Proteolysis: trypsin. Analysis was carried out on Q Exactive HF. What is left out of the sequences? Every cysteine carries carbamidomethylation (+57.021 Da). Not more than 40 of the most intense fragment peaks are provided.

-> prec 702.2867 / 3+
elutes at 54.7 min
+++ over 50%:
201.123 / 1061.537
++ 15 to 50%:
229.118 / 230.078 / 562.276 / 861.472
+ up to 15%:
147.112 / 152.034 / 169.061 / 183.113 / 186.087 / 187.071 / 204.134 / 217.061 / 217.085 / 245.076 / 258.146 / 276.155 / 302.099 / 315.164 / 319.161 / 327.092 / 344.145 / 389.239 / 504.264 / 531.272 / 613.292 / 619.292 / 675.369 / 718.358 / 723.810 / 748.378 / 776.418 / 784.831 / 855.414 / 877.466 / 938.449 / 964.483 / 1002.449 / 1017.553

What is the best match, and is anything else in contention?
DLDEGEDDDVM[Oxidation]HVDDLEK (0.99)

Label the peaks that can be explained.
147.112 is y1 | 169.061 is internal EG-H2O | 187.071 is internal EG | 201.123 is a2 | 229.118 is b2 | 245.076 is internal DE | 258.146 is y2-H2O | 276.155 is y2 | 302.099 is internal DEG | 344.145 is b3 | 389.239 is y3 | 504.264 is y4 | 619.292 is y5 | 718.358 is y6 | 723.810 is y12++ | 855.414 is y7 | 1002.449 is y8

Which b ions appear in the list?
b2 and b3.

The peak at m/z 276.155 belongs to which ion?
The ion at m/z 276.155 is y2, corresponding to the last 2 residues (EK), charge 1+.

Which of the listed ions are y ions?
y1, y2, y3, y4, y5, y6, y7, y8 and y12.

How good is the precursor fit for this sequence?
m/z calculated: 702.2882. Resulting error: -2.1 ppm.